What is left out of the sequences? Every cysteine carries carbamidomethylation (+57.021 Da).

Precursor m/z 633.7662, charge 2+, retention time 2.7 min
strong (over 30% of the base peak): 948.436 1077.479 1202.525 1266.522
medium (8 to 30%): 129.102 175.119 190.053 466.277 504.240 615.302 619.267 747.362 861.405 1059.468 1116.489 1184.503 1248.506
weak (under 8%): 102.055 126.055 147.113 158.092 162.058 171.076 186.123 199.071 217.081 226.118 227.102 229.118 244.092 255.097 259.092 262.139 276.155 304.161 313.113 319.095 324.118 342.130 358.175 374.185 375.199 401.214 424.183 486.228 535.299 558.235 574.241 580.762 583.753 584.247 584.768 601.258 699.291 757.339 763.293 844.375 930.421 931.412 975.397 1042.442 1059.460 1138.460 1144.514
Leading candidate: [Acetyl]-M[Oxidation]ESNKDEAER, 99%
Chemical formula: C48H79N15O23S | Monoisotopic mass: 1265.5194 Da | Share of listed intensity explained: 57% | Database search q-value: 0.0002 | Observed mass: 1265.518 Da
Assigned peaks: 102.055: immonium E, 158.092: y1-NH3, 162.058: a1, 175.119: y1, 190.053: b1, 199.071: int(ES-H2O), 217.081: int(ES), 255.097: b2-CH4SO, 304.161: y2, 319.095: b2, 342.130: b3-CH4SO, 358.175: y3-NH3, 374.185: y6(2+), 375.199: y3, 486.228: y4-H2O, 504.240: y4, 601.258: y5-H2O, 619.267: y5, 699.291: b6-CH4SO, 747.362: y6, 763.293: b6, 844.375: y7-NH3, 861.405: y7, 930.421: y8-H2O, 931.412: y8-NH3, 948.436: y8, 1059.468: y9-H2O, 1077.479: y9, 1266.522: prec

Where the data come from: Sample details: material: cells. Proteins were digested with trypsin. Mass spectrometer: Orbitrap Fusion Lumos.